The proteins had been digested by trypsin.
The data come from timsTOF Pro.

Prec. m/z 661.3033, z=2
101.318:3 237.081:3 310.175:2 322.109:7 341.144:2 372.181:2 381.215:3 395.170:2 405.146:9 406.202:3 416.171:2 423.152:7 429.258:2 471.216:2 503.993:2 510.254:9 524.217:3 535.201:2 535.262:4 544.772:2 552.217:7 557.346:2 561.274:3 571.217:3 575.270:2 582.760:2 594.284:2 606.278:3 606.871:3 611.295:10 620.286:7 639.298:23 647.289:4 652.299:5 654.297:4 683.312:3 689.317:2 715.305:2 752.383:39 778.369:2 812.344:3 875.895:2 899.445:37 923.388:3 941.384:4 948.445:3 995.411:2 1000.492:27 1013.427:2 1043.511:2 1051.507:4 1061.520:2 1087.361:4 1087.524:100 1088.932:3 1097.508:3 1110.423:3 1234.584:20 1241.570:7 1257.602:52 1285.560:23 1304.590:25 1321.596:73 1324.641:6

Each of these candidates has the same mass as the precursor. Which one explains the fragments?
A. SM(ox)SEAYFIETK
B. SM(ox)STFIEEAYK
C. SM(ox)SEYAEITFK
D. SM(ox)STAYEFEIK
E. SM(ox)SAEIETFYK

Candidate B. How many b and y ions does each candidate match? 4 for A, 14 for B, 4 for C, 6 for D and 5 for E.

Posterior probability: 0.99
Ions assigned: [(310.175, "y(2)"), (381.215, "y(3)"), (510.254, "y(4)"), (639.298, "y(5)"), (752.383, "y(6)"), (899.445, "y(7)"), (1000.492, "y(8)"), (1087.524, "y(9)"), (1234.584, "y(10)"), (322.109, "b(3)"), (423.152, "b(4)"), (683.312, "b(6)"), (812.344, "b(7)"), (941.384, "b(8)"), (535.262, "y(9)-H2O(2+)"), (405.146, "b(4)-H2O"), (552.217, "b(5)-H2O"), (923.388, "b(8)-H2O"), (652.299, "parent-H2O(2+)"), (1321.596, "parent")]